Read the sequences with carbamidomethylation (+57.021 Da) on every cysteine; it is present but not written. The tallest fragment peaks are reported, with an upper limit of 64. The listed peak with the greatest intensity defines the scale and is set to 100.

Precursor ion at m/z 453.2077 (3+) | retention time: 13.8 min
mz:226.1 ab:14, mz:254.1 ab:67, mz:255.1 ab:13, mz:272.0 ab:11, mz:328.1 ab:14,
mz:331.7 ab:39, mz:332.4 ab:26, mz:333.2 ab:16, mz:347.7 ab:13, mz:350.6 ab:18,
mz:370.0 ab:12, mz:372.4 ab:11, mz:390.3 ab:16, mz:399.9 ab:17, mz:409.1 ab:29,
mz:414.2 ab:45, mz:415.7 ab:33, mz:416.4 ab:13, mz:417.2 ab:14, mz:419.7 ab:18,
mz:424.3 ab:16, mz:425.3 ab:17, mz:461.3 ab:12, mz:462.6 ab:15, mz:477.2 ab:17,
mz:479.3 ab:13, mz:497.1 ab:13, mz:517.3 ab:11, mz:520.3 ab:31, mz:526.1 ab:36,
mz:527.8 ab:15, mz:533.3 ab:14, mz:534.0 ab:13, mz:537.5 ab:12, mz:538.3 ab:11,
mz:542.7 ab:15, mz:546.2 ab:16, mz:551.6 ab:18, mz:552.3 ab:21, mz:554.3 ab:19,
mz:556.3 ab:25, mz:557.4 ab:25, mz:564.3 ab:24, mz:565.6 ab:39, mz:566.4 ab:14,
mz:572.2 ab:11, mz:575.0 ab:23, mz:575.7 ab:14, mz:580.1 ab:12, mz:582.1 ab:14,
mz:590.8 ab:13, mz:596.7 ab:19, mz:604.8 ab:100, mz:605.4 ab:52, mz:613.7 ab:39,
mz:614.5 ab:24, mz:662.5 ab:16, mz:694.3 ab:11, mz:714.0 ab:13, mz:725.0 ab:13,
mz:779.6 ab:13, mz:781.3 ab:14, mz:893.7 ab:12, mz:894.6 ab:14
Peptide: no reliable match
Measured neutral mass: 1356.601 Da

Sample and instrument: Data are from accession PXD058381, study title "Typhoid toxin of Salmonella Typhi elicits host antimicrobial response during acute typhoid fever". organism=Homo sapiens. Sample conditions: material: blood plasma, immunodepleted of 14 abundant proteins. Peptides were produced with trypsin as the protease. Acquisition: CID on LTQ Orbitrap Elite. Fragment masses are of low resolution, good to about 0.5 m/z.